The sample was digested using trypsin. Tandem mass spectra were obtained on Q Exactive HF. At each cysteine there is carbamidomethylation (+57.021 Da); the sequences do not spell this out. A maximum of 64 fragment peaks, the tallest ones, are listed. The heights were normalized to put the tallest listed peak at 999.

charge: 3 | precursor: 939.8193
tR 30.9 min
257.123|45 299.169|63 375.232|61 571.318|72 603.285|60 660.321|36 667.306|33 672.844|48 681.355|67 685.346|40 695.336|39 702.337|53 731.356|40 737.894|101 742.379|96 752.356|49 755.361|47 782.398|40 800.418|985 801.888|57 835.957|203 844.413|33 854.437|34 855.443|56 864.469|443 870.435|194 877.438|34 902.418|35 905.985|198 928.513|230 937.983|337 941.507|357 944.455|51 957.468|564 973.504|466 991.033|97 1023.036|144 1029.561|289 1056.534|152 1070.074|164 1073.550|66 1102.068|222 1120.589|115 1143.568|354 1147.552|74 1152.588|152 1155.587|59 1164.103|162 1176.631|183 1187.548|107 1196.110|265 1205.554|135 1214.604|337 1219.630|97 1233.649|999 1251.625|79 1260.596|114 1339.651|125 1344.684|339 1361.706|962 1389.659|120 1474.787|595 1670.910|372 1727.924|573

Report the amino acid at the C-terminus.
Residue: arginine (R).

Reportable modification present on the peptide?
Yes. The peptide carries the following: oxidation on M11.

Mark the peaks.
375.232: y3; 800.418: y7; 928.513: y8; 1029.561: y9; 1176.631: y10; 1233.649: y11; 1361.706: y12; 681.355: y12^2+; 1474.787: y13; 737.894: y13^2+; 1670.910: y15; 835.957: y15^2+; 1727.924: y16; 864.469: y16^2+; 937.983: y17^2+; 973.504: y18^2+; 1023.036: y19^2+; 1073.550: y20^2+; 1102.068: y21^2+; 1152.588: y22^2+; 1196.110: y23^2+; 299.169: b3; 1344.684: y12-17; 672.844: y12-17^2+; 905.985: y17-64^2+; 941.507: y18-64^2+; 991.033: y19-64^2+; 1070.074: y21-64^2+; 1120.589: y22-64^2+; 1164.103: y23-64^2+; 1251.625: y24-17^2+; 755.361: b8-18; 854.437: b9-18; 1155.587: b23-18^2+; 257.123: internal QQ

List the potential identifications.
1. AVQQSTGTVAM(ox)GPVIQGFTKPVNDLSR (prob. 0.99)
Apparently also in the isolation window: EISTEVKDSTDLANVASVSAGGNPEIGR (3+), giving 571.318: y5; 742.379: y7; 870.435: y9; 957.468: y10; 1056.534: y11; 1143.568: y12; 1214.604: y13; 1389.659: b13